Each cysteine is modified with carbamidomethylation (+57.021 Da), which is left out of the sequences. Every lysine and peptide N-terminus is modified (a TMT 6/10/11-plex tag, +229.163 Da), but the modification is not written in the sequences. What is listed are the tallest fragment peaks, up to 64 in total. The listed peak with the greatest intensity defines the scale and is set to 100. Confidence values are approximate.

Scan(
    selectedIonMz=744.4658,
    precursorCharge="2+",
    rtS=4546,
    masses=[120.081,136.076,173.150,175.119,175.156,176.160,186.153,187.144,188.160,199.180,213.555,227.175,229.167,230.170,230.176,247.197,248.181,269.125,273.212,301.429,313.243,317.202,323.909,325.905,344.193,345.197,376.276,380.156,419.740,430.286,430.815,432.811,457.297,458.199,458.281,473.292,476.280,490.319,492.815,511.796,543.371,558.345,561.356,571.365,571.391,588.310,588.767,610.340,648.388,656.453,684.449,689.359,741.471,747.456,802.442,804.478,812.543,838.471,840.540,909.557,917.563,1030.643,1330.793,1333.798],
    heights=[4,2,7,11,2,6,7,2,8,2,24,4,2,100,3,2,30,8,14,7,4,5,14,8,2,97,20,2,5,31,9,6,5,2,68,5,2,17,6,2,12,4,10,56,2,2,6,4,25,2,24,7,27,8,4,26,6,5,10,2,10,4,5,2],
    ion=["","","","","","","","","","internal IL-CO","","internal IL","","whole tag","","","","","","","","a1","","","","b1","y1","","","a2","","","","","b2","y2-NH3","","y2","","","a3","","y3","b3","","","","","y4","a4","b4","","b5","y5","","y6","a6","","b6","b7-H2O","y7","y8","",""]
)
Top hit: DILLGVSANK - confident
Modified residues: only the fixed ones
Elemental formula: C61[13C]8H120N14[15N]2O19
Monoisotopic mass: 1486.9125 Da
Error: +3.1 ppm
Backbone bonds with an ion: 9 of 9
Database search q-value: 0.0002
Protein match: DLG associated protein 1 (Dlgap1, Q3UVU8)
Location: 8-17
Protein's organism: Mus musculus

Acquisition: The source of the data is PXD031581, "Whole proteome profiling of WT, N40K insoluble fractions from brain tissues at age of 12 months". Species of origin: Mus musculus. Experimental condition: run type: fraction series; material: hippocampus; time: 12 months of age; extract: RIPA-insoluble fraction (8 M urea, 2% SDS); tmt mix: wild type and N40K transgenic; fraction: 25. Digestion: trypsin. Spectra were acquired by HCD fragmentation; the instrument was Q Exactive HF.